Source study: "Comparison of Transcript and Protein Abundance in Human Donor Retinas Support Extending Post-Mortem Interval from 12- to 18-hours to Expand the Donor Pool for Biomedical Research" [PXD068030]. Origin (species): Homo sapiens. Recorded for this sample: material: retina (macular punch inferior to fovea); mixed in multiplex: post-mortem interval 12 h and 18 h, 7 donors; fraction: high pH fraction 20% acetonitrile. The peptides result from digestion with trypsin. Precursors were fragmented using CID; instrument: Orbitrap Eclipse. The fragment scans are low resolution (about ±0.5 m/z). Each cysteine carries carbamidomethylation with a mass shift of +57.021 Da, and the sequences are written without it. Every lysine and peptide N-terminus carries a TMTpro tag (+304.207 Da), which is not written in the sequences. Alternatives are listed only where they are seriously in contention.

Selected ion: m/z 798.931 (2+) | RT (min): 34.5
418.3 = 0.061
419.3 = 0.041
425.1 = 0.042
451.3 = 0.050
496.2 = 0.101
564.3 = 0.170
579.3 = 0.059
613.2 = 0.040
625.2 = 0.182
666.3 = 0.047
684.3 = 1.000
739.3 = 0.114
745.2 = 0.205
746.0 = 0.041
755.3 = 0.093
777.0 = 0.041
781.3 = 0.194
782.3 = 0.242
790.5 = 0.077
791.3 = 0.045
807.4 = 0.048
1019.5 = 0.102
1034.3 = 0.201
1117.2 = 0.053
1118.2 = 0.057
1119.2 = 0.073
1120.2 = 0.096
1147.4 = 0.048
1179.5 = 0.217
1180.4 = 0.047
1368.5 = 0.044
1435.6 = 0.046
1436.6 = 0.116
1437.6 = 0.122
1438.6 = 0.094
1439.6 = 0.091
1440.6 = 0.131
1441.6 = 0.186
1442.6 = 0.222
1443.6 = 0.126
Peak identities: {"418.3": "b1", "564.3": "a3", "1179.5": "y13", "1180.4": "y13 13C"}
Best hit: ISSSSGVSGVGAER (0.45); else LSSM(ox)LAELEQR (0.05); else something else (0.50)
More than one sequence is compatible with the scan.
Measured neutral mass: 1595.847 Da